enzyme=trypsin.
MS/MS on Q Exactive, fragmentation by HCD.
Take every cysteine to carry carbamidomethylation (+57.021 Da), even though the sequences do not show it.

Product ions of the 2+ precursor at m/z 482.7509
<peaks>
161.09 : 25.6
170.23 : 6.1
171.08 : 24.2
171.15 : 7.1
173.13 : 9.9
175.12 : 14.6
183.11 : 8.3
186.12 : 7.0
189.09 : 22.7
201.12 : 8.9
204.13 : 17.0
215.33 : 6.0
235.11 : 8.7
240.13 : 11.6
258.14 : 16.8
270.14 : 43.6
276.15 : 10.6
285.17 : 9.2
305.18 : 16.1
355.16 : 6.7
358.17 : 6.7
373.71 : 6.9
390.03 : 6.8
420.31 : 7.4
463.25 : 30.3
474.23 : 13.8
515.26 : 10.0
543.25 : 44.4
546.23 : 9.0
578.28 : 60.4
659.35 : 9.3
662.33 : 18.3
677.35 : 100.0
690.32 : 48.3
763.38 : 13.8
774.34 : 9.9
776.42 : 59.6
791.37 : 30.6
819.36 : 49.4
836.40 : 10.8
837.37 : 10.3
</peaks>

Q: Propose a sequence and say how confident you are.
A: STVVDSATGK
Match confidence: 0.99
Also possible: none close

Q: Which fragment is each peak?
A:
y_2: 204.13
y_3: 305.18
y_5: 463.25
y_6: 578.28
y_7: 677.35
y_8: 776.42
b_2: 189.09
y_2-H2O: 186.12
b_2-H2O: 171.08
b_3-H2O: 270.14
a_2: 161.09
int. TV-CO: 173.13
int. TV-H2O: 183.11
int. TV: 201.12

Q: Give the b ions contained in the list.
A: b2.